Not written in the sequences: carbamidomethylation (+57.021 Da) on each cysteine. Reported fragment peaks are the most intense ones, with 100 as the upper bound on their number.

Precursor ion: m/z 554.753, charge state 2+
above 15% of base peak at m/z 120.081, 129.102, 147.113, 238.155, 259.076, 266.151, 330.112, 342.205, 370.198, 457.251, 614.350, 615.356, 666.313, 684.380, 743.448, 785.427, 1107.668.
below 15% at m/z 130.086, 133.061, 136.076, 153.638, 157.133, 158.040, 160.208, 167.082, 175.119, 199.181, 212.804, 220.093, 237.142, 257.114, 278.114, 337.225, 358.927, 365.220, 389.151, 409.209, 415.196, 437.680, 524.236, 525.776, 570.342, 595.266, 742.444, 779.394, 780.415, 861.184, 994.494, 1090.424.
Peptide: (pyro)-QM(ox)AIAADFDK
P(correct): 99%
Mods: cyclisation to pyroglutamate on the N-terminus and oxidation on M2
Elemental formula: C48H73N11O17S
Monoisotopic mass: 1107.4907 Da
Intensity explained: 32%
Bond coverage: 6 of 9
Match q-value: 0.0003
Precursor neutral mass: 1107.491 Da
Peak identities: 120.08 [imm(F)], 129.10 [y1-18], 130.09 [y1-17], 147.11 [y1], 259.08 [b2], 330.11 [b3], 409.21 [y3], 524.24 [y4], 666.31 [y6], 779.39 [y7]

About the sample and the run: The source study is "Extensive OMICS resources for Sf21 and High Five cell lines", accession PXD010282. Species listed for the study: Spodoptera frugiperda and Trichoplusia ni. Experimental condition: strain: High Five; material: cells; extract: tryptic peptides, high pH reversed-phase prefractionated; method: MaxQuant Andromeda peak list, HCD FTMS. Proteins were cut into peptides with trypsin. The peak lists were processed by MaxQuant, which moves fragments of known charge to their 1+ m/z.